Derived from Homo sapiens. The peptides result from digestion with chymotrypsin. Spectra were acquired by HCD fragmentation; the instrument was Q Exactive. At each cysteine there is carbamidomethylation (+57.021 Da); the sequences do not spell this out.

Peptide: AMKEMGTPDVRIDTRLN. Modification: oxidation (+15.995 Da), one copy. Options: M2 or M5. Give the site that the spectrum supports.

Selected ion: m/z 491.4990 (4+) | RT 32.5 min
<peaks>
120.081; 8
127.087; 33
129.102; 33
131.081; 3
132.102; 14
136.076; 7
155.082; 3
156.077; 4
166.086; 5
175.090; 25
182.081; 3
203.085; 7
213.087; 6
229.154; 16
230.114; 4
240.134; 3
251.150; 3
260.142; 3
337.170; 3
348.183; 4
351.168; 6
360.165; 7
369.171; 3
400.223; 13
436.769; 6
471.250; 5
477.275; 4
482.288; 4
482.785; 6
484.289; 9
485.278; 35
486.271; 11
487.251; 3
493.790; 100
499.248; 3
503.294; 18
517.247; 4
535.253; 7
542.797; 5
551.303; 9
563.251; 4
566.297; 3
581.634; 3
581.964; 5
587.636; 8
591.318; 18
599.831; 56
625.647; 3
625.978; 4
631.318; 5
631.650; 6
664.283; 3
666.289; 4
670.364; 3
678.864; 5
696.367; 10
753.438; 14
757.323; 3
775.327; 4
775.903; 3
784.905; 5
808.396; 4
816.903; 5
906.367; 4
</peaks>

b2 at 203.085, y15^3 at 587.636 and y14^2 at 816.903 can be explained by M5 but not by M2. Site assignment: M5 (AMKEM(ox)GTPDVRIDTRLN).

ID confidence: 99%
Assigned peaks: 493.79: y8^2, 599.83: y10^2, 485.28: y4-H2O, 175.09: a2, 591.32: y10-NH3^2, 503.29: y4, 400.22: y10^3, 486.27: y4-NH3, 696.37: int(PDVRID), 484.29: int(DVRI), 551.30: y9^2, 587.64: y15^3, 203.09: b2, 213.09: int(PD), 631.65: y16^3 13C, 784.91: y14-CH4SO^2, 678.86: y12^2, 631.32: y16^3, 816.90: y14^2, 808.40: y14-NH3^2, 260.14: int(MK), 664.28: b6